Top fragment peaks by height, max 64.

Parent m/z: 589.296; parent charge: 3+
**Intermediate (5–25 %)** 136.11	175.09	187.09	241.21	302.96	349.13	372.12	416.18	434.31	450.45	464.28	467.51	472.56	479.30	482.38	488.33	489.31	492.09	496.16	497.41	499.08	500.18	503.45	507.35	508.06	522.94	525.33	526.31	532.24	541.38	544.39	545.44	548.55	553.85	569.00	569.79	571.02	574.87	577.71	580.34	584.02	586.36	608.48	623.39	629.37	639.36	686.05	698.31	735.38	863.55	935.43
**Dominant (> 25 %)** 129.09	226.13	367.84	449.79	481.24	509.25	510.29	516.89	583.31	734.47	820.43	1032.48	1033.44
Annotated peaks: 175.09 is y(1), 489.31 is y(3), 820.43 is y(6), 935.43 is y(7), 1032.48 is y(8), 516.89 is y(8) 2+, 629.37 is y(10) 2+, 698.31 is y(11) 2+, 372.12 is b(3), 509.25 is b(4), 734.47 is b(6), 367.84 is b(6) 2+, 416.18 is b(7) 2+, 574.87 is b(10) 2+, 639.36 is b(11) 2+, 226.13 is b(2)-H2O, 481.24 is a(4), 583.31 is precursor-H2O 3+, 510.29 is b(4) isotope, 735.38 is b(6) isotope, 1033.44 is y(8) isotope
Candidate peptides:
1) SRQHPKPDTTEWQR, probability 99%
Mods: none | Elemental formula: C75H116N26O24 | Matched intensity: 56% | Cleavages seen: 8 of 13 | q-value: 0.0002 | Observed mass: 1764.866 Da | Stretches of unproven order: S1-Q3, P5-K6, W12-Q13

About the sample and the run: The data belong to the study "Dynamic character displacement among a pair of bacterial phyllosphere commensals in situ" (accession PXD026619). Species in the dataset: Rhizobium sp. Leaf68 and Sphingomonas sp. Leaf257. Two leaf commensal bacteria, Sphingomonas Leaf257 and Rhizobium Leaf68, were recovered from Arabidopsis phyllosphere after mono- or co-colonization and their proteomes compared. Growth on agar served as a reference to in planta conditions. The aim was to test whether co-occurrence shifts proteome allocation. Enzymatic digestion was performed using trypsin. Fragmentation by HCD; spectra measured on Orbitrap Fusion. MS2 resolution: low (0.5 m/z tolerance).